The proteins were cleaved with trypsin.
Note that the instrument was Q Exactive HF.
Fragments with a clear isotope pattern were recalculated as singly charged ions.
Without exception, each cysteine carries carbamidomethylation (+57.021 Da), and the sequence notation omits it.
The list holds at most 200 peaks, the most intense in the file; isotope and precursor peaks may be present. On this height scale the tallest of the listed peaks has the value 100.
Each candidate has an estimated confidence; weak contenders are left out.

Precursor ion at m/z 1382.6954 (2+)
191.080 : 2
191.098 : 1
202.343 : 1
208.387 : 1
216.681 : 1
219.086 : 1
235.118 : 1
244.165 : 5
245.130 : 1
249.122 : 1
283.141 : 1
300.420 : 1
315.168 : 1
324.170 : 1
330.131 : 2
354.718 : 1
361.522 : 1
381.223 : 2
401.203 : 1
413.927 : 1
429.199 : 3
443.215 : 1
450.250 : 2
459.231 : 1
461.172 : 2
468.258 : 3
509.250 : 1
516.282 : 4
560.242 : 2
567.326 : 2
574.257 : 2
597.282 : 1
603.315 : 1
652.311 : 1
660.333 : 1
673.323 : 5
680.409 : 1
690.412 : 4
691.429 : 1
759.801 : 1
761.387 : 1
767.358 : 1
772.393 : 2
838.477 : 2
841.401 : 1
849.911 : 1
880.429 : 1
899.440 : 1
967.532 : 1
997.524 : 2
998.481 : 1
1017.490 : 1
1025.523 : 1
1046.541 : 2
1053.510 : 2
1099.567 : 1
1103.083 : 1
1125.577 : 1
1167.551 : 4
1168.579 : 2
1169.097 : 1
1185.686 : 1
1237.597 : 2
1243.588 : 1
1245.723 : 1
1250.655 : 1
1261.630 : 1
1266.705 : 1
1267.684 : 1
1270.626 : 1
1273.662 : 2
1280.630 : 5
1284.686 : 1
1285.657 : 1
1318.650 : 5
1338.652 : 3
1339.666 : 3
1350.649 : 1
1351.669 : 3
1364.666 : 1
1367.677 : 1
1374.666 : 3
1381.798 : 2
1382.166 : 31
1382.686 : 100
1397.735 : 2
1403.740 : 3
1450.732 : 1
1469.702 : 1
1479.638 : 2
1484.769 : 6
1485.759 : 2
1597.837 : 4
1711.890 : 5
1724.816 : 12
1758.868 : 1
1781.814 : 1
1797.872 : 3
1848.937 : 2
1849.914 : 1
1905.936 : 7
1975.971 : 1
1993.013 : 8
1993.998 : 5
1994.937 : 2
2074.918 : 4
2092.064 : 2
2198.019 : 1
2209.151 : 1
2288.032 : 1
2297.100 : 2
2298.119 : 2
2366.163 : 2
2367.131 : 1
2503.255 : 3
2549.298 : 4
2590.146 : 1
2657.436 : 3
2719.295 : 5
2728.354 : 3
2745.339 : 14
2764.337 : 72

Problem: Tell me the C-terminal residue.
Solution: Residue: lysine (K).

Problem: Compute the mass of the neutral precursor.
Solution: Multiplying (m/z − 1.00728) by 2 gives a neutral mass of 2763.376 Da.

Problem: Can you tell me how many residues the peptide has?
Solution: 26 residues.

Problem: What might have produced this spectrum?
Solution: VDDVMLVSGHNISTTEVESALVSHPK, secure, 99%

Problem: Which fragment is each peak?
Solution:
244.165 → y2
381.223 → y3
468.258 → y4
567.326 → y5
680.409 → y6
838.477 → y8
967.532 → y9
1397.735 → y13
1484.769 → y14
1597.837 → y15
1711.890 → y16
1848.937 → y17
1905.936 → y18
1993.013 → y19
2092.064 → y20
1046.541 → y20(2+)
1103.083 → y21(2+)
1168.579 → y22(2+)
330.131 → b3
429.199 → b4
560.242 → b5
673.323 → b6
772.393 → b7
1053.510 → b10
1167.551 → b11
1280.630 → b12
1367.677 → b13
849.911 → b16(2+)
1797.872 → b17
899.440 → b17(2+)
2297.100 → b22
450.250 → y4-H2O
1975.971 → y19-NH3
841.401 → b8-H2O
1350.649 → b13-NH3
998.481 → b19-H2O(2+)
2366.163 → b23-H2O
2367.131 → b23-NH3
2503.255 → b24-H2O
401.203 → a4
1339.666 → a13
315.168 → int(NIS)
324.170 → int(VSH)
459.231 → int(DVML)
461.172 → int(DDVM)
2298.119 → b22 M+1

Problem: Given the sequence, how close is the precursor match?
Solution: Since the calculated m/z is 1382.6947, the error works out to +0.5 ppm.

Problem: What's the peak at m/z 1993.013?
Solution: The ion y19 accounts for m/z 1993.013: the last 19 residues (SGHNISTTEVESALVSHPK), charge 1+.

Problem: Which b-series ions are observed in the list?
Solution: b3, b4, b5, b6, b7, b10, b11, b12, b13, b16, b17 and b22.